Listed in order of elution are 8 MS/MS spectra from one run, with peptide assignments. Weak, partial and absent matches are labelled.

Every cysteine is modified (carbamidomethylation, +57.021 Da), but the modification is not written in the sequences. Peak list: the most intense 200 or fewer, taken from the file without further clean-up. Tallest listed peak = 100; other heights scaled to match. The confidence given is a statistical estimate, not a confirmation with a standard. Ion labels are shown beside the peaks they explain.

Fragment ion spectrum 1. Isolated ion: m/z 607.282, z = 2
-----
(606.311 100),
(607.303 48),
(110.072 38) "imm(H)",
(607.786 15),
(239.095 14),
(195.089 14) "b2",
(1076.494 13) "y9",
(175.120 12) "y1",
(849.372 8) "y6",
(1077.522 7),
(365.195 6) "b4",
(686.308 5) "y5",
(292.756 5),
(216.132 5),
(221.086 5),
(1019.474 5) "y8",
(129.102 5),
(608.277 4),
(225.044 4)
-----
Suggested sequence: HGGLYHENMR
Confidence in the match: fairly high
Backbone bonds with an ion: 5 of 9
Neutral mass: 1212.549 Da

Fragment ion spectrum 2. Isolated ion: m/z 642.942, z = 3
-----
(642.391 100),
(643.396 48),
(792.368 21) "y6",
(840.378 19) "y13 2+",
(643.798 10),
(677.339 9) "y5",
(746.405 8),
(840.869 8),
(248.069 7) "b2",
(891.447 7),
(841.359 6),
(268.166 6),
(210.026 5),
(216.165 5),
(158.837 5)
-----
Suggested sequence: SCCEEQNKVN[Deamidated]CLQTR
Confidence in the match: fairly high
Backbone bonds with an ion: 3 of 14
From protein: Afamin (AFM, P43652)
Residues: 191-205
Species: Homo sapiens
Neutral mass: 1925.804 Da

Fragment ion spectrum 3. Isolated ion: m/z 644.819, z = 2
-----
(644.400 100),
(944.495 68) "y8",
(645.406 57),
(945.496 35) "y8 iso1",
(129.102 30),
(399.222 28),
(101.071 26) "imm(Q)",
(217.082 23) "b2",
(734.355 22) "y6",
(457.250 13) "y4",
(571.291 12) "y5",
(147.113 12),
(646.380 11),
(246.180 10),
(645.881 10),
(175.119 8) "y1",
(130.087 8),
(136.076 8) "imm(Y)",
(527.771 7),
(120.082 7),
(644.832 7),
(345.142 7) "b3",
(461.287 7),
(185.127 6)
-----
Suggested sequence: TDQPIYNPGQR
Confidence in the match: high
Backbone bonds with an ion: 6 of 10
Neutral mass: 1287.623 Da

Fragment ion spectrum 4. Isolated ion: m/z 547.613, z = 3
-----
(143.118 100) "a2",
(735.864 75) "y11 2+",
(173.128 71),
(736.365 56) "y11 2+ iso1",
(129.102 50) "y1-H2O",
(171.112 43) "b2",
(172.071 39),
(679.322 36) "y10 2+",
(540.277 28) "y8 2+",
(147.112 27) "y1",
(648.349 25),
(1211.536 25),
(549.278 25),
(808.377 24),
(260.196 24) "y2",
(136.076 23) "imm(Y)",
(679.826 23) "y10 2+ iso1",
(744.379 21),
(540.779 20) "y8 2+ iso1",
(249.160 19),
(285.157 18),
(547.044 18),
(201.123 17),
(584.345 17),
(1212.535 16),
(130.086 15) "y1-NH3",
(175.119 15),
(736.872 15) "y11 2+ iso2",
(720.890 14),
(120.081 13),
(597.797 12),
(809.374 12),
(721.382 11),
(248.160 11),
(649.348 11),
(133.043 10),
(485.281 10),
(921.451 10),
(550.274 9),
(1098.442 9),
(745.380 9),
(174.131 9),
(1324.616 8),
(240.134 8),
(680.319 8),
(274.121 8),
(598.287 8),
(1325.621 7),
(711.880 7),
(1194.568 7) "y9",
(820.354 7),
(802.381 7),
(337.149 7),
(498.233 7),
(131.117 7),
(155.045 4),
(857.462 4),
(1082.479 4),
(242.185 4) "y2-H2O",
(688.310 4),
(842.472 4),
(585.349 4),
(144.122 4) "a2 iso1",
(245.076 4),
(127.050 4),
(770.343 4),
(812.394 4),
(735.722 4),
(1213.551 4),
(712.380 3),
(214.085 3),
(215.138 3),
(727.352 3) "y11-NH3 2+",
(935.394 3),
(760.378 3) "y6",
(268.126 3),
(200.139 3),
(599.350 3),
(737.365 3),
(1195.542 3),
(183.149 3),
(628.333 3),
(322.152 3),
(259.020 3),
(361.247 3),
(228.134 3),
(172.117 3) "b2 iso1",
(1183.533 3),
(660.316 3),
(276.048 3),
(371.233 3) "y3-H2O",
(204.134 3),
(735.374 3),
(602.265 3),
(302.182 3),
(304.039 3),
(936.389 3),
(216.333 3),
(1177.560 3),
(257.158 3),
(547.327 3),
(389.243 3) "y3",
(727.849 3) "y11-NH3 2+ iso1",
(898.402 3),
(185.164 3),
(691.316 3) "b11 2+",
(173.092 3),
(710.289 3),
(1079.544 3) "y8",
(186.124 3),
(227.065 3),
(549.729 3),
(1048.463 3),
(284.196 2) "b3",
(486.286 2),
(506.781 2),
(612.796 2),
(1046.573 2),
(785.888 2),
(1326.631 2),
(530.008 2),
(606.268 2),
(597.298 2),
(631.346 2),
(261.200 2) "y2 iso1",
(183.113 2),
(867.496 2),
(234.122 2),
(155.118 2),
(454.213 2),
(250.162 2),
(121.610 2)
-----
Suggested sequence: AVLYN[Deamidated]YRQNQ[Deamidated]ELK
Confidence in the match: low
Next best: AVLYN[Deamidated]YRQ[Deamidated]NQELK (low); AVLYN[Deamidated]YRQN[Deamidated]QELK (very low)
The fragments leave the site open.
From protein: Complement C3 (C3, P01024)
Residues: 849-861
Species: Homo sapiens
Neutral mass: 1639.817 Da

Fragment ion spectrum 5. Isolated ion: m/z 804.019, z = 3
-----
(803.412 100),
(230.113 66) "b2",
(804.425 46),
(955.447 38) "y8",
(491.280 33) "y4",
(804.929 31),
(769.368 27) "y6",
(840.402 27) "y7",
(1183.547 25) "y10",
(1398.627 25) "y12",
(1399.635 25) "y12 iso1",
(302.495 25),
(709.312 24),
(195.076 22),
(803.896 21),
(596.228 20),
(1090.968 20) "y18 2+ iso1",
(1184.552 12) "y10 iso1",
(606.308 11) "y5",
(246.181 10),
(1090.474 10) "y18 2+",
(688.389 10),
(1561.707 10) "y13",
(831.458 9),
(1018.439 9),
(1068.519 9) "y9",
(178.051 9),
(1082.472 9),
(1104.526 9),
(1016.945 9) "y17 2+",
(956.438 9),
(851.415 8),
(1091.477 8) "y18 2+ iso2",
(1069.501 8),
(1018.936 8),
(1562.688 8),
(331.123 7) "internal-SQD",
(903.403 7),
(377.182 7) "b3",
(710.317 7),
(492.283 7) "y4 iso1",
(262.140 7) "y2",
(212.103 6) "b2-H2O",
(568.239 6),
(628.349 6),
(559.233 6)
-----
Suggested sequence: TQFNNNEYSQDLDAYN[Deamidated]TKDK isolated at M+1
Confidence in the match: medium
Neutral mass: 2409.035 Da (M+1 peak)

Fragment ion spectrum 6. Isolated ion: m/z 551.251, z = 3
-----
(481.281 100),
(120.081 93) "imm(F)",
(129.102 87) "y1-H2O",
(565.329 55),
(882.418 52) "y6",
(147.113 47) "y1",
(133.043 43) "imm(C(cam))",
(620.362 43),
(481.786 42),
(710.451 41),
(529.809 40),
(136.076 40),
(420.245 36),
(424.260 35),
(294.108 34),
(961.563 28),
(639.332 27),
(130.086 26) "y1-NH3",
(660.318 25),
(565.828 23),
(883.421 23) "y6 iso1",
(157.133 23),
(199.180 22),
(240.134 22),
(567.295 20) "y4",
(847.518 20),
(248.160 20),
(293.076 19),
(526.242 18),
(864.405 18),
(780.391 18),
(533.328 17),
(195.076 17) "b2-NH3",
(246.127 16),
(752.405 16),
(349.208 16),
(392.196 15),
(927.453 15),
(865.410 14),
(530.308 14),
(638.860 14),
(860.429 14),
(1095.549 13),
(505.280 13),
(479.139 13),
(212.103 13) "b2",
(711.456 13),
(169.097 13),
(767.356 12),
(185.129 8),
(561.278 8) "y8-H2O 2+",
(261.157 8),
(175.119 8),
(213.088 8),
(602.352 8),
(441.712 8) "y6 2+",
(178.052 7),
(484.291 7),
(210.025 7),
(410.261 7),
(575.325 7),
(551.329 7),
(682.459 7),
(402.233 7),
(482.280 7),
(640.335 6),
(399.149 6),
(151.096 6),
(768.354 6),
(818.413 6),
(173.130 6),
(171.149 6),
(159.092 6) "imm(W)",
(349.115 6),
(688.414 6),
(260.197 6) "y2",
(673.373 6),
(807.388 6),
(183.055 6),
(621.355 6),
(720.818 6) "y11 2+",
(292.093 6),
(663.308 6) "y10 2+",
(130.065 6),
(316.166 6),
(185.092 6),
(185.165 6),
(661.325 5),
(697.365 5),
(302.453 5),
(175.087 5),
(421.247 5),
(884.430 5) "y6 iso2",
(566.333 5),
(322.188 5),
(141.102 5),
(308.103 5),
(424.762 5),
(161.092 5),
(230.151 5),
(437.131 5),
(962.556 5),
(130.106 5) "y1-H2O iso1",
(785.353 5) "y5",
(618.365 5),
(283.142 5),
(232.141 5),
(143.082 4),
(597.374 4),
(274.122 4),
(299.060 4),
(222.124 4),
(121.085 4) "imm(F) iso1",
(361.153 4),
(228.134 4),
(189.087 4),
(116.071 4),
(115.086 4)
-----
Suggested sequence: NPDADEKPW[Dioxidation]CFIK
Confidence in the match: fairly high
Backbone bonds with an ion: 7 of 12
From protein: Factor VII-activating protease (HABP2, Q14520)
Residues: 248-260
Species: Homo sapiens
Neutral mass: 1650.731 Da

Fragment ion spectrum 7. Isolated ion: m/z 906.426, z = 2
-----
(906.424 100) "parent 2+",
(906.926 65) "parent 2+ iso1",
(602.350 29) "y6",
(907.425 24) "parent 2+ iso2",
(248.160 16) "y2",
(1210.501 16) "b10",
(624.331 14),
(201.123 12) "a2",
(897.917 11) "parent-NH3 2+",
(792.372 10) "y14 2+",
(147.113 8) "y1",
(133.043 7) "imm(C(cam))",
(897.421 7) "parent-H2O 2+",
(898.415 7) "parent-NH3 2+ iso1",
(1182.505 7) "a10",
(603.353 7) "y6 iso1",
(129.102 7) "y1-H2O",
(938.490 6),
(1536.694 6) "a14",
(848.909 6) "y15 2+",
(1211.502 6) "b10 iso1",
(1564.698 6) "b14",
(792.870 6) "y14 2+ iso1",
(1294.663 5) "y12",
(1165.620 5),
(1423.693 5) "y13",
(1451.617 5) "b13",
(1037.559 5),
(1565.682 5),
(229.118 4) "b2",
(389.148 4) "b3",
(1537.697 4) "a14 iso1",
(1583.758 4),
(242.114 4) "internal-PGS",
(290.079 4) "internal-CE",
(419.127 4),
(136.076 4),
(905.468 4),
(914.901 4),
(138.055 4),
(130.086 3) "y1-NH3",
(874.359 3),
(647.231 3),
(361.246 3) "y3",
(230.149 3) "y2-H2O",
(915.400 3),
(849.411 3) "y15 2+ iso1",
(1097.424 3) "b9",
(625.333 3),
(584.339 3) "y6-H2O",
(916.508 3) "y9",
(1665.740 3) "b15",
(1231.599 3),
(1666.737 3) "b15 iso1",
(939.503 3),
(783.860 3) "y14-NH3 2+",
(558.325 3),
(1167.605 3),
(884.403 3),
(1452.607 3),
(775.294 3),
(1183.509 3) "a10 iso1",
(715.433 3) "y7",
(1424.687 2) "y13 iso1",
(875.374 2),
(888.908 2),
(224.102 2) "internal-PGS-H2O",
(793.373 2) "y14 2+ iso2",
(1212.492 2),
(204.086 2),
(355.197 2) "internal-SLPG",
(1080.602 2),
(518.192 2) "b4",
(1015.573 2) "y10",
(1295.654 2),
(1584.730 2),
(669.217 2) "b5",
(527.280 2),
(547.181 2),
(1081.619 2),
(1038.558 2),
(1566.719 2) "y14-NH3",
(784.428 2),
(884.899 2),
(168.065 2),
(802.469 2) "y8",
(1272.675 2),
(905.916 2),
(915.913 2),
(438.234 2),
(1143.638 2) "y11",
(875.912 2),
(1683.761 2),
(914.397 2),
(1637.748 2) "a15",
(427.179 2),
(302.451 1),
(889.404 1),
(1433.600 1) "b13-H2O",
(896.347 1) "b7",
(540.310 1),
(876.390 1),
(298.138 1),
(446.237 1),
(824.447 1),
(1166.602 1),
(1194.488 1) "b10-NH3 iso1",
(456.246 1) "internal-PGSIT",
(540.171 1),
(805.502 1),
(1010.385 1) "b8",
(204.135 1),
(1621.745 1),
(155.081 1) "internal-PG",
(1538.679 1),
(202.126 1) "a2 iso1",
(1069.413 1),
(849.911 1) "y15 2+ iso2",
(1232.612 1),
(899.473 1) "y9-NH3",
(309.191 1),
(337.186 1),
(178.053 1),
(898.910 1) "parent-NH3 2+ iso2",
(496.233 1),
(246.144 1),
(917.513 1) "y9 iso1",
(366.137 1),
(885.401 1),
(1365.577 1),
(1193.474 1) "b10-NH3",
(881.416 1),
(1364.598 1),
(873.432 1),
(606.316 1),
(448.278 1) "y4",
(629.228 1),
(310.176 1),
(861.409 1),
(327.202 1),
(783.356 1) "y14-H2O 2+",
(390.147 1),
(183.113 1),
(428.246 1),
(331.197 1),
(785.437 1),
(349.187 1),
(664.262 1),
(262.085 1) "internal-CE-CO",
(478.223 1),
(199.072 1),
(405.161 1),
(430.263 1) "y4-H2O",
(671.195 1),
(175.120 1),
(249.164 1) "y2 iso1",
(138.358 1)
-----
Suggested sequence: DICEEQVNSLPGSITK, carrying a sodium ion in place of a proton (+21.982 Da) at an undetermined site
Confidence in the match: fairly high
From protein: Complement C3 (C3, P01024)
Residues: 1156-1171
Species: Homo sapiens
Neutral mass: 1810.837 Da

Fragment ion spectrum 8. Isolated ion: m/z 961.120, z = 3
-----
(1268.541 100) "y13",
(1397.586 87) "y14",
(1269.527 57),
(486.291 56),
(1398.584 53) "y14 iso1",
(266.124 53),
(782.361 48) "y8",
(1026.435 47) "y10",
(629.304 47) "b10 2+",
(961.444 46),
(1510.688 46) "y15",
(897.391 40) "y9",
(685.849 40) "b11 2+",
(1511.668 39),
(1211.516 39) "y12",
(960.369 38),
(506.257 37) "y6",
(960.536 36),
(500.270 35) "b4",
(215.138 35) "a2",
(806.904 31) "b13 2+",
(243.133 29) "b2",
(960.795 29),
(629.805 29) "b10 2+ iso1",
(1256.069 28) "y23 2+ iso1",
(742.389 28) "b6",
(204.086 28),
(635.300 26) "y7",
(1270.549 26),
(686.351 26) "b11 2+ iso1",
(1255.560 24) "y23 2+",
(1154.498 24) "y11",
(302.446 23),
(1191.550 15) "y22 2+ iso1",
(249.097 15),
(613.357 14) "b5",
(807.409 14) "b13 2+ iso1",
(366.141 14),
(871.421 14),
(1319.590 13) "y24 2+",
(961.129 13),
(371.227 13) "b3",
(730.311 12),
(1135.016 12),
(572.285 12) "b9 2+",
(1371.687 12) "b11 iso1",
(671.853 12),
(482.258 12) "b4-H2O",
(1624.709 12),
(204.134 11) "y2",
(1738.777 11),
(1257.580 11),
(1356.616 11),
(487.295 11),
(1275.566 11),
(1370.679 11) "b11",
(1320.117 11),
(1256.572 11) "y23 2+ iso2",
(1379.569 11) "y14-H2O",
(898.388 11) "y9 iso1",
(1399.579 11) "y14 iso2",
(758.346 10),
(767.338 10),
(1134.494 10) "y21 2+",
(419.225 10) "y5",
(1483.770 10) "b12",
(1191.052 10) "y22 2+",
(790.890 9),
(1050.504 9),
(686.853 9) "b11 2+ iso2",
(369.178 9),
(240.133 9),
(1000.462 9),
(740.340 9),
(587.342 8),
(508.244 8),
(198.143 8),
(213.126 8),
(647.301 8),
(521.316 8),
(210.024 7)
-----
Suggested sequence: LEKEIETYHNLLEGGQEDFESSGAGK isolated at M+1
Confidence in the match: fairly high
Backbone bonds with an ion: 19 of 25
From protein: Keratin, type I cytoskeletal 9 (KRT9, P35527)
Residues: 447-472
Species: Homo sapiens
Neutral mass: 2880.338 Da (M+1 peak)

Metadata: Sample from Homo sapiens. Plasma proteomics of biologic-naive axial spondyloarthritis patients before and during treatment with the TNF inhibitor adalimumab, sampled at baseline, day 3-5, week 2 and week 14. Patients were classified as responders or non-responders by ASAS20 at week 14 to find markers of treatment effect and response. Digestion enzyme: trypsin. Instrument | Q Exactive HF.